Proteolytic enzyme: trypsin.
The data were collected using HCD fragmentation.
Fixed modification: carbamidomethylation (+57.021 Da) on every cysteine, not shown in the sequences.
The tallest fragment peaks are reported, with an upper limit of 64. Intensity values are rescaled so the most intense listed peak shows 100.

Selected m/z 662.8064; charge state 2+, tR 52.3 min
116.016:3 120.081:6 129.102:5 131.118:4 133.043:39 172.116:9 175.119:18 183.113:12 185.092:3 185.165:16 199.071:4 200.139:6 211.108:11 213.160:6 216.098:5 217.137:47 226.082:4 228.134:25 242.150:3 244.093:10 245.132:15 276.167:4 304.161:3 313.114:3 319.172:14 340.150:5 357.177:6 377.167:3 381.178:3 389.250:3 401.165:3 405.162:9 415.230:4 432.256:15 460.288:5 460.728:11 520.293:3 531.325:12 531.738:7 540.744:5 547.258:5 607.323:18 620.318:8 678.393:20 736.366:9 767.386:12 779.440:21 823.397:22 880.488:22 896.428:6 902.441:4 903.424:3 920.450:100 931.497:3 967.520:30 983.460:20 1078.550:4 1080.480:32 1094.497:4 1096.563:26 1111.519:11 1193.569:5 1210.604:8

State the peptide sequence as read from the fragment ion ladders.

The precursor at m/z 662.8064 with charge 2+ has a neutral mass of 1323.598 Da.

y series, read from the C-terminus, starting from water plus a proton (19.018):
y1 175.119: +156.101 = R
y2 276.167: +101.048 = T
y3 389.250: +113.083 = L/I
y4 520.293: +131.043 = M
y5 607.323: +87.030 = S
y6 736.366: +129.043 = E
y7 823.397: +87.031 = S
y8 920.450: +97.053 = P
y9 1080.480: +160.030 = C(+57.02)
y10 1193.569: +113.089 = L/I
MH+ exceeds the last y ion by 131.04, corresponding to M

The b series is read from the N-terminus and starts from a proton (1.007):
b2 245.132: +244.125 = perhaps F + P, or L/I + M (order unknown)
b3 405.162: +160.030 = C(+57.02)

The matched peptide reads MLCPSESMLTR and has a calculated mass of 1323.599 Da. Telling L from I takes more than these masses.

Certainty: 0.99
Annotated peaks: 133.04 (immonium C(cam)); 175.12 (y1+); 185.09 (int(PS)); 217.14 (a2+); 245.13 (b2+); 276.17 (y2+); 304.16 (y5++); 377.17 (a3+); 389.25 (y3+); 401.17 (int(PSES)); 405.16 (b3+); 460.73 (y8++); 520.29 (y4+); 531.74 (y9-H2O++); 540.74 (y9++); 607.32 (y5+); 736.37 (y6+); 823.40 (y7+); 902.44 (y8-H2O+); 903.42 (y8-NH3+); 920.45 (y8+); 1080.48 (y9+); 1193.57 (y10+)